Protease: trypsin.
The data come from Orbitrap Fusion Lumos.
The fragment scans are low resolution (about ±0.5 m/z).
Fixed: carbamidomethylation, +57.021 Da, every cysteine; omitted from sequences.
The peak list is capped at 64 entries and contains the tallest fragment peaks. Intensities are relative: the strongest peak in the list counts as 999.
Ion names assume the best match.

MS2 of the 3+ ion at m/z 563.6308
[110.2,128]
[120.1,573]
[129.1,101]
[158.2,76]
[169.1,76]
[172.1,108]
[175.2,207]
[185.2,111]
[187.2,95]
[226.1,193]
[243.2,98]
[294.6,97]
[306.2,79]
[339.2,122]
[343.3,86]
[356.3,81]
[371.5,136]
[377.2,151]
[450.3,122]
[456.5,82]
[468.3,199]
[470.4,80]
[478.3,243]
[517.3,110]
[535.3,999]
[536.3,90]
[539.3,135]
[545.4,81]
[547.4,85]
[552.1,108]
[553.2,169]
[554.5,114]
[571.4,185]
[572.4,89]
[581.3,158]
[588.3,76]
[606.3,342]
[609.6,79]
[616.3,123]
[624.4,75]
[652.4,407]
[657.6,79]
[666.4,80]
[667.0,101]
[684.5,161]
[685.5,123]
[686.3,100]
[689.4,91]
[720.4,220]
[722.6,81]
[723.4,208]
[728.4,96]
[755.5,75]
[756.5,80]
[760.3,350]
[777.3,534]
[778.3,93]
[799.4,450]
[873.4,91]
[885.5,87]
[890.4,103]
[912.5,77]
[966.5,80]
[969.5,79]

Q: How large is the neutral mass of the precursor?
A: It comes to 1687.871 Da, via (m/z − 1.00728) × 3.

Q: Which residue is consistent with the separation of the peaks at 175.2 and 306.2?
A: The gap equals 131.0 and corresponds to methionine (M), which has a residue mass of 131.0.

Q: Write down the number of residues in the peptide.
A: The peptide is 17 residues long.

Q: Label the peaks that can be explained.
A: 535.3 = y5, 120.1 = Imm-F, 777.3 = y8, 799.4 = b8, 652.4 = b7, 606.3 = y6, 478.3 = y4, 720.4 = y7, 175.2 = y1, 226.1 = b3, 377.2 = y3, 539.3 = b6, 517.3 = y5-H2O, 890.4 = y9, 778.3 = y8 isotope, 536.3 = y5 isotope, 306.2 = y2, 969.5 = b10, 912.5 = b9, 158.2 = y1-NH3, 169.1 = b2, 588.3 = y6-H2O, 624.4 = a7

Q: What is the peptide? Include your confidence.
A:
- APGALELFLGNAGTAMR (0.98)

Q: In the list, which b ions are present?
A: b2, b3, b6, b7, b8, b9 and b10.

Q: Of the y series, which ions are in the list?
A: y1, y2, y3, y4, y5, y6, y7, y8 and y9.

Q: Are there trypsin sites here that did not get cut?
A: No missed sites.